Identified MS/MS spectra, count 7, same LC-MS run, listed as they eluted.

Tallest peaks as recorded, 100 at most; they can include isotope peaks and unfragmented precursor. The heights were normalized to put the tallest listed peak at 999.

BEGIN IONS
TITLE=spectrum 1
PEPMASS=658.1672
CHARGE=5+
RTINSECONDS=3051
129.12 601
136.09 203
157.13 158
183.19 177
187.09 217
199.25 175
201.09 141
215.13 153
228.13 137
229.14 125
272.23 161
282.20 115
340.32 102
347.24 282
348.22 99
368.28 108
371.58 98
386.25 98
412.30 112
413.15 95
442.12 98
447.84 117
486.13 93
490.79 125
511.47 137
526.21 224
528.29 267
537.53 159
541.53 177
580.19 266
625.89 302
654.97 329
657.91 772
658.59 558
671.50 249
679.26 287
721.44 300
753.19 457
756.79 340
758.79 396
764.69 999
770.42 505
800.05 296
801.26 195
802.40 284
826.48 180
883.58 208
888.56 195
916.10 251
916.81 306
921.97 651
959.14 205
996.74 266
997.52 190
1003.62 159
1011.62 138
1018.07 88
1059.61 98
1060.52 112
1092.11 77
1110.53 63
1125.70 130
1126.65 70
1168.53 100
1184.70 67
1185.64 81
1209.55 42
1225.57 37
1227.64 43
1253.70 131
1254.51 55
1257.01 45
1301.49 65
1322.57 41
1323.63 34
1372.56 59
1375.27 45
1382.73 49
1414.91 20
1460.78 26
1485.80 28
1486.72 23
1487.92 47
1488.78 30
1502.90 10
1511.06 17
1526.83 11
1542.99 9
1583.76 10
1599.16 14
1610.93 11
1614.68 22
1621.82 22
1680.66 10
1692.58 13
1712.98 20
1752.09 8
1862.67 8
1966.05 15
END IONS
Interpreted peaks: 764.69 [b20³⁺] | 921.97 [y23³⁺] | 129.12 [y1-H2O] | 770.42 [y6] | 753.19 [y12²⁺] | 756.79 [b13²⁺] | 654.97 [precursor-H2O⁵⁺] | 625.89 [b11²⁺] | 721.44 [b19³⁺] | 800.05 [b14²⁺] | 802.40 [b21³⁺] | 528.29 [y4] | 996.74 [y8] | 883.58 [y7] | 888.56 [y15²⁺] | 511.47 [y4-NH3] | 1253.70 [y10] | 1125.70 [y9] | 282.20 [b3-NH3] | 412.30 [b4] | 1126.65 [y9 isotope] | 1254.51 [y10 isotope] | 1487.92 [y12-NH3] | 1488.78 [y12-NH3 isotope] | 1485.80 [y25-H2O²⁺]
Candidate sequences: {"KGIIIPERETLFNSLANHQEIINQQRPK": "99%"}
Error: +1.5 ppm

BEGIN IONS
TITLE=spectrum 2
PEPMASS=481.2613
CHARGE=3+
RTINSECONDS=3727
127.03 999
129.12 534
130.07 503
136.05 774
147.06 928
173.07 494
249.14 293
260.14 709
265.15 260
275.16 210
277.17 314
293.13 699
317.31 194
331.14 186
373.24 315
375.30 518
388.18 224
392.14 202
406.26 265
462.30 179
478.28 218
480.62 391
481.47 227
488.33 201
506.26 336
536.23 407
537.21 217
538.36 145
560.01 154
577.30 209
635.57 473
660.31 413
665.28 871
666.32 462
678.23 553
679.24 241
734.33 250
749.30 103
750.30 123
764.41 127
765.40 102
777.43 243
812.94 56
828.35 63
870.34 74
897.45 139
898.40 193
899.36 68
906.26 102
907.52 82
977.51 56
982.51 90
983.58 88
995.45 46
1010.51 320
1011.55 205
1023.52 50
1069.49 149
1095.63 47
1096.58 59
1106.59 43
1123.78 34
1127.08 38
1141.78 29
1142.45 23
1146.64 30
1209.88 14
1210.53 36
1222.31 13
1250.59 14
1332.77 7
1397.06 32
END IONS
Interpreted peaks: 147.06 [y1] | 665.28 [y5] | 136.05 [imm. Y] | 260.14 [y2] | 678.23 [b6] | 129.12 [y1-H2O] | 173.07 [b2] | 635.57 [y10²⁺] | 666.32 [y5 isotope] | 660.31 [b6-H2O] | 536.23 [y4] | 373.24 [y3] | 777.43 [b7] | 679.24 [b6 isotope] | 577.30 [b5] | 331.14 [b6-NH3²⁺ or b6-H2O²⁺] | 462.30 [y11³⁺] | 1069.49 [b9] | 764.41 [y6] | 906.26 [b8]
Candidate sequences: {"GDFRTTVEYLIK": "99%"}
Error: +0.5 ppm

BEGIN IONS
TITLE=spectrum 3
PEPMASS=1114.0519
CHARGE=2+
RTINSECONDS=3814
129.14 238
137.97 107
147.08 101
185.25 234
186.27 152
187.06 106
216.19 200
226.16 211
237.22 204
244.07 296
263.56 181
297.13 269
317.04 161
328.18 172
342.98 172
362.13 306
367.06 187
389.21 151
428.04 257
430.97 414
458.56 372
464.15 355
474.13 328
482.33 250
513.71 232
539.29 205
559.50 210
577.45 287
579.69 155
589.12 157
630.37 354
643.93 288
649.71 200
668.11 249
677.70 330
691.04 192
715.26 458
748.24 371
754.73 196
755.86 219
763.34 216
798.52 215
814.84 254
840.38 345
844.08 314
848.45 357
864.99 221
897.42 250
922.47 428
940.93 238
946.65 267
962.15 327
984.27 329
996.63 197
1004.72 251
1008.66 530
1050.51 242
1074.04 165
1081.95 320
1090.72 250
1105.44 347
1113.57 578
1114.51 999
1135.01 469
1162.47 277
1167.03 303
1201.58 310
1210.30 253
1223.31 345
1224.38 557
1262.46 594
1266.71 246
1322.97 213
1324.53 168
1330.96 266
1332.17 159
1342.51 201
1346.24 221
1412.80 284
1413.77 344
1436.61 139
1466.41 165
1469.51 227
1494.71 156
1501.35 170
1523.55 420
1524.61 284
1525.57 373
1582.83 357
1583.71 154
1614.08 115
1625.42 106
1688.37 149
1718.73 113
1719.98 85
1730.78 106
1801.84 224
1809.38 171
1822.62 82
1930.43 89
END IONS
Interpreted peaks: 1224.38 [y12] | 922.47 [y9] | 430.97 [y4] | 1525.57 [y15] | 1582.83 [y16] | 1412.80 [y14] | 1050.51 [y10] | 763.34 [y15²⁺] | 1583.71 [y16 isotope] | 147.08 [y1]
Candidate sequences: {"QSNPAFGLSTSSQSVSAFGQVK": "90%"}
Error: -1.1 ppm

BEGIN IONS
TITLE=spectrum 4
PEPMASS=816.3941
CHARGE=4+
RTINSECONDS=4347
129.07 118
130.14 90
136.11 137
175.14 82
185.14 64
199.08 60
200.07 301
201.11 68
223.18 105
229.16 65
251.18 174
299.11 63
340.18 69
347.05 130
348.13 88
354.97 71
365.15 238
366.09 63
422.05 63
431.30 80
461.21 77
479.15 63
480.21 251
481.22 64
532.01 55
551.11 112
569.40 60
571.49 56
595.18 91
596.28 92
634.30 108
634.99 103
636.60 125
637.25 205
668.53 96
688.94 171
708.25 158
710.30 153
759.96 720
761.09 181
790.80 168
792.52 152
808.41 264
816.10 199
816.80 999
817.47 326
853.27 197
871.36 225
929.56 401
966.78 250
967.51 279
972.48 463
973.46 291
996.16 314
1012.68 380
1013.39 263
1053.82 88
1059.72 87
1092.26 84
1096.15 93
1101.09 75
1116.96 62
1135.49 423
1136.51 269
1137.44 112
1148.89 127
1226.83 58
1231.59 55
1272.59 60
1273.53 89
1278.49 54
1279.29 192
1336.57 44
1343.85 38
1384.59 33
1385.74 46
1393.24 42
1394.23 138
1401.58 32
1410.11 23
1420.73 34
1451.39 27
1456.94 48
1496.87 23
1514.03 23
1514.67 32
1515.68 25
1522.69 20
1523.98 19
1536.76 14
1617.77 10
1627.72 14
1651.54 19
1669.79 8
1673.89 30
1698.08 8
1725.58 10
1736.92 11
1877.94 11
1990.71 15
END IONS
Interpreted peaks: 759.96 [b13-H2O²⁺] | 972.48 [y8] | 1135.49 [y9] | 929.56 [y23³⁺] | 1012.68 [y25³⁺] | 996.16 [b17²⁺] | 200.07 [a2] | 973.46 [y8 isotope] | 967.51 [b8] | 1136.51 [y9 isotope] | 808.41 [b14-H2O²⁺] | 480.21 [y4] | 966.78 [y24³⁺] | 365.15 [b3] | 871.36 [y7] | 637.25 [y10²⁺] | 708.25 [y6] | 710.30 [b18³⁺] | 136.11 [imm. Y] | 347.05 [b3-H2O] | 1148.89 [y19²⁺] | 595.18 [y5] | 175.14 [y1] | 461.21 [b4-NH3] | 481.22 [y4 isotope] | 366.09 [b3 isotope] | 1272.59 [y10] | 1385.74 [y11] | 1393.24 [y23²⁺] | 1514.67 [y12] | 1515.68 [y12 isotope] | 1536.76 [b13] | 1877.94 [b16]
Candidate sequences: {"NIHLDNPYDINRAPDELHYTYLDTFGR": "99%"}
Error: -0.2 ppm

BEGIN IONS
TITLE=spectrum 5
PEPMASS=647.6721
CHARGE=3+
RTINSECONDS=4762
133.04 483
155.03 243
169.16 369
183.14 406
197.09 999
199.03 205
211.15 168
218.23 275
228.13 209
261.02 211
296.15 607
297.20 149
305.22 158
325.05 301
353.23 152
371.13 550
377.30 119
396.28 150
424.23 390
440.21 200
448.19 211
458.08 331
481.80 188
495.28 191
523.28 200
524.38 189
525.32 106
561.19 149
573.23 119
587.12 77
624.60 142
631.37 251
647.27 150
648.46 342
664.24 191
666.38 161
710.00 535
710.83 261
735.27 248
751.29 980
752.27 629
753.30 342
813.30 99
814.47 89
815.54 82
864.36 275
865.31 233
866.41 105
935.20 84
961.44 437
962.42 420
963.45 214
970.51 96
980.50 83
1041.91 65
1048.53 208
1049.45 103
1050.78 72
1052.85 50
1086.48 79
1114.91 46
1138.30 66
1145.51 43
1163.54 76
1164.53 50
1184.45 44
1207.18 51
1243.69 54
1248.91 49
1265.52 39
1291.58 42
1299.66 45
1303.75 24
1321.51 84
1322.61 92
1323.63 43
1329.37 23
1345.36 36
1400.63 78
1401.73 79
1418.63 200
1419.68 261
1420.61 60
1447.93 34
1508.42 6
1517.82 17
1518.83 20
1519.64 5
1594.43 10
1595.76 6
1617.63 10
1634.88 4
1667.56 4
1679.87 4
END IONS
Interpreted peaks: 751.29 [y7] | 710.00 [y14²⁺] | 961.44 [y9] | 424.23 [b5] | 325.05 [b4] | 218.23 [y2] | 864.36 [y8] | 448.19 [y4] | 228.13 [b3] | 1048.53 [y10] | 523.28 [b6] | 1418.63 [y14] | 495.28 [a6] | 664.24 [y6] | 561.19 [y5] | 573.23 [y11-H2O²⁺] | 1049.45 [y10 isotope] | 1321.51 [y13] | 980.50 [b11] | 1400.63 [y14-H2O] | 1163.54 [y11] | 1164.53 [y11 isotope] | 1145.51 [y11-H2O] | 1517.82 [y15]
Candidate sequences: {"AGVPVVPGTDSPISCLTEAK": "99%"}
Error: +1.0 ppm

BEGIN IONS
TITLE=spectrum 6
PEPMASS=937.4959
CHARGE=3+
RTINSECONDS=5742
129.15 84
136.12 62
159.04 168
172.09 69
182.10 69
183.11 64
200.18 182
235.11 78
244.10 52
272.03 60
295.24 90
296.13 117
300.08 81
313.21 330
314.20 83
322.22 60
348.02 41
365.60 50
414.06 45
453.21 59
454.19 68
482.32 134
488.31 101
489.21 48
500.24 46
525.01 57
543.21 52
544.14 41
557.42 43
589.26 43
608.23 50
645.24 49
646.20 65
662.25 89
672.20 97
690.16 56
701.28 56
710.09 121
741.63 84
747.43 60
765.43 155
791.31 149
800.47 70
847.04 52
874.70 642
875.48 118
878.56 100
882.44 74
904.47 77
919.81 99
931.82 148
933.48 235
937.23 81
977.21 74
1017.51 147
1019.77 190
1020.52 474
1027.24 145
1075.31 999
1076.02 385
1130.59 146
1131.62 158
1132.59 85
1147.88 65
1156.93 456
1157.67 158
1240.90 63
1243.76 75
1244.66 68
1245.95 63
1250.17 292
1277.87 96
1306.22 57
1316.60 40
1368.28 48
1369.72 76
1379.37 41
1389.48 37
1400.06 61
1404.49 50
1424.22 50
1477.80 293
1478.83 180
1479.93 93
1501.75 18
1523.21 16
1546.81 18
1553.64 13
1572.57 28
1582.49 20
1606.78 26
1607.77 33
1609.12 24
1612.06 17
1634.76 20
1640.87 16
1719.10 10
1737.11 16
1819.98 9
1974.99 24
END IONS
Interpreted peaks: 1075.31 [y19²⁺] | 1156.93 [y20²⁺] | 313.21 [b3] | 1477.80 [y13] | 1478.83 [y13 isotope] | 159.04 [imm. W] | 791.31 [y7] | 1017.51 [y9] | 1130.59 [y10] | 296.13 [b3-NH3] | 488.31 [y4] | 672.20 [y6-H2O] | 662.25 [b5] | 904.47 [y8] | 1243.76 [y11] | 182.10 [b2-H2O] | 172.09 [a2] | 1244.66 [y11 isotope] | 136.12 [imm. Y] | 1306.22 [y22²⁺] | 690.16 [y6] | 645.24 [b5-NH3] | 1316.60 [b11-NH3] | 1606.78 [y14]
Candidate sequences: {"QAIWYPSETQEPHLILLTSDSILR": "99%"}
Error: +0.3 ppm

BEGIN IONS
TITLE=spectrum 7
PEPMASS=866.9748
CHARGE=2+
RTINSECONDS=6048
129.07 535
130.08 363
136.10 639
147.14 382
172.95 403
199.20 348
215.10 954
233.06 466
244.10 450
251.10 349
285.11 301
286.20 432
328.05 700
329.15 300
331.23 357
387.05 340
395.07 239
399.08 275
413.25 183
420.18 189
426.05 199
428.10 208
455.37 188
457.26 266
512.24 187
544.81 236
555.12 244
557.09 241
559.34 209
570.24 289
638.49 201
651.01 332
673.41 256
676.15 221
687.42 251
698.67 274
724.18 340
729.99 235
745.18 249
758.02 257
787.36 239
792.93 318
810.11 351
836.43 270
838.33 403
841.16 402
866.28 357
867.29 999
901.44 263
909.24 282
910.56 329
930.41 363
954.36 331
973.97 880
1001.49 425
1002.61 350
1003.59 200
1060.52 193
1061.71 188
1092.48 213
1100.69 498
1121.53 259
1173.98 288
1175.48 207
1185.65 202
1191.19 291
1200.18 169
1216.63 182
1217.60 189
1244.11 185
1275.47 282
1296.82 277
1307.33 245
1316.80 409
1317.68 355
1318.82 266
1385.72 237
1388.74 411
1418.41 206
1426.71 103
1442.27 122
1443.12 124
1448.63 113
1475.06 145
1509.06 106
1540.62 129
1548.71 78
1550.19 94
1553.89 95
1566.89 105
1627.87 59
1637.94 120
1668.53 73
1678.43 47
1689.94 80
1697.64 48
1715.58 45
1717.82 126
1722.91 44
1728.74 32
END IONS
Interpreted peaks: 215.10 [b2-H2O] | 129.07 [y1-H2O] | 1100.69 [y10] | 233.06 [b2] | 1001.49 [y9] | 1316.80 [y12] | 147.14 [y1] | 331.23 [y3] | 1317.68 [y12 isotope] | 787.36 [y7]
Candidate sequences: {"MTLATDVTLDDLILAK": "99%"}
Error: +1.3 ppm

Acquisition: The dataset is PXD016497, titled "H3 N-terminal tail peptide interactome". Organism(s): Xenopus laevis. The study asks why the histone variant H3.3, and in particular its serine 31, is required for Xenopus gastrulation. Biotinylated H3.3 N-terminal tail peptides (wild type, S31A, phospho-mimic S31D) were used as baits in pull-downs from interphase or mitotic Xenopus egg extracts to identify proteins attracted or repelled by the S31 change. Recorded for this sample: material: egg extract; extract: biotinylated H3.3 N-terminal tail peptide pull-down, streptavidin beads. The peptides result from digestion with trypsin. The spectra come from Orbitrap Fusion, and fragmentation was by HCD. The fragment scans are low resolution (about ±0.5 m/z).